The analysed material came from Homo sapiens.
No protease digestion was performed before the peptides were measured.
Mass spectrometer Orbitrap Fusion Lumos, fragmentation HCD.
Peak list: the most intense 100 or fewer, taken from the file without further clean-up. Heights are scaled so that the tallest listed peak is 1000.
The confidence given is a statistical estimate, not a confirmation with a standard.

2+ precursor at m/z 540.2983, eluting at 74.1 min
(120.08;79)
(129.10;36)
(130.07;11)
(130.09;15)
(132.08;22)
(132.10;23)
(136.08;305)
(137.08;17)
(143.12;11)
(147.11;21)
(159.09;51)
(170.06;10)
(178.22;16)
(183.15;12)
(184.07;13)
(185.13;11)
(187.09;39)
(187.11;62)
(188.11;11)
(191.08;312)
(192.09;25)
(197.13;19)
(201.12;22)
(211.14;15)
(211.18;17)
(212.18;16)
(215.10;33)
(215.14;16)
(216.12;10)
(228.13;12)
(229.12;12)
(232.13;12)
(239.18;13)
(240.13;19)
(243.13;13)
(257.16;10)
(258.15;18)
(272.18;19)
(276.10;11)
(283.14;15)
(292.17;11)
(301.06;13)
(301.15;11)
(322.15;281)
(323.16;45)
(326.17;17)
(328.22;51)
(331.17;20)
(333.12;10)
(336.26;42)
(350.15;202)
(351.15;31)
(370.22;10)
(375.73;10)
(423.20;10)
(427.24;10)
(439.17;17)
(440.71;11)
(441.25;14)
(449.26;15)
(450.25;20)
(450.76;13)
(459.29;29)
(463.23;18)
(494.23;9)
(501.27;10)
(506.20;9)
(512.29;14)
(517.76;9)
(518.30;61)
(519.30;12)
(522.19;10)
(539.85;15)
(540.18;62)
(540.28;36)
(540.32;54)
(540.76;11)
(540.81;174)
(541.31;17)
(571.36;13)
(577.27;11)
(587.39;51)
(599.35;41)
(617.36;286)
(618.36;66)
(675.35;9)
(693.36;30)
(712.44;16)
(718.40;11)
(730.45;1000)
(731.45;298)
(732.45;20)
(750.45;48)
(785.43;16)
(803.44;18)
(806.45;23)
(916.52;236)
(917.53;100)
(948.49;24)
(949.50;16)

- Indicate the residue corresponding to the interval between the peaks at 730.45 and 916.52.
  With a residue mass of 186.08, tryptophan (W) matches the gap of 186.07.

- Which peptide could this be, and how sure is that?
  YWLVRTEL
Confidence: very strong, 99%

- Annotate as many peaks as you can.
  132.10 y1
518.30 y4
617.36 y5
730.45 y6
916.52 y7
350.15 b2
463.23 b3
718.40 b5
948.49 b7
243.13 y2-H2O
501.27 y4-NH3
599.35 y5-H2O
712.44 y6-H2O
450.25 y7-NH3^2
322.15 a2
136.08 Imm-Y
159.09 Imm-W
137.08 Imm-Y iso1
323.16 a2 iso1
351.15 b2 iso1
450.76 y7-NH3^2 iso1
519.30 y4 iso1
618.36 y5 iso1
731.45 y6 iso1
732.45 y6 iso2
917.53 y7 iso1
949.50 b7 iso1

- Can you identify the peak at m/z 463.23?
  m/z 463.23 is labelled b3, which refers to the first 3 residues (YWL), charge 1+.

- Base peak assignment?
  m/z: 730.45 | Ion: y6 | Description: the last 6 residues (LVRTEL), charge 1+

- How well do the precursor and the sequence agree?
  Calculated m/z 540.2978 implies an error of +0.8 ppm.

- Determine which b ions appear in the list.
  b2, b3, b5 and b7.